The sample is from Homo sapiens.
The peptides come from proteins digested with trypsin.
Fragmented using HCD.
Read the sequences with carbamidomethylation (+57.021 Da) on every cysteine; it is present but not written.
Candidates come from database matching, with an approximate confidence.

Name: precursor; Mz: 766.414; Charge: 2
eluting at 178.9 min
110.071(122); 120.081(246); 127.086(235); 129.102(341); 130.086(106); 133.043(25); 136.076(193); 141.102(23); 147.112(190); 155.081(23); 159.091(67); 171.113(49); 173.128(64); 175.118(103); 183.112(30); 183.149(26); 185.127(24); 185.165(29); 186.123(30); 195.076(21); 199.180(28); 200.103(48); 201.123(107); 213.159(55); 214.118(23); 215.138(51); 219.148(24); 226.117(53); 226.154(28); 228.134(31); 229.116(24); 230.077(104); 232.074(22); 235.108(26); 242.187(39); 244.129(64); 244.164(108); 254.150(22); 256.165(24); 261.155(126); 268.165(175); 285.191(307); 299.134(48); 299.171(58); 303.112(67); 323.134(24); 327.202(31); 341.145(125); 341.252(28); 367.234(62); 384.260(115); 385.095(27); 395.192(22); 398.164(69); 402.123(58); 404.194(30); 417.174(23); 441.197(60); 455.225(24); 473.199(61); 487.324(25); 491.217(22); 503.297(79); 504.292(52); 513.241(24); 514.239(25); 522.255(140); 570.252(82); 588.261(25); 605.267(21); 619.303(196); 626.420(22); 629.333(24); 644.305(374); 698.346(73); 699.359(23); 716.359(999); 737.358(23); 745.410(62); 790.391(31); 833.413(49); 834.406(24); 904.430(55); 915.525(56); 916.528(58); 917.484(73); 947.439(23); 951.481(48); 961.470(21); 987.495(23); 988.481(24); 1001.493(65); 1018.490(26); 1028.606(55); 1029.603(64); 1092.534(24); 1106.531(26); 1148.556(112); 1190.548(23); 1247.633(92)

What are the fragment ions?
147.112	y1 +K
522.255	y4 +PYD
619.303	y5 +P
716.359	y6 +P
1001.493	y9 +DGI
1148.556	y10 +F
1247.633	y11 +V
285.191	b2 +[Carbamyl]-LK
384.260	b3 +V
130.086	y1-NH3
244.129	y2-H2O
698.346	y6-H2O
268.165	b2-NH3
367.234	b3-NH3
629.333	b5-NH3
129.102	a1
171.113	internal GI
455.225	internal PPPY
473.199	internal PPYD
570.252	internal PPPYD
120.081	F immonium
136.076	Y immonium

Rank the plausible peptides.
[Carbamyl]-LKVFDGIPPPYDK - very high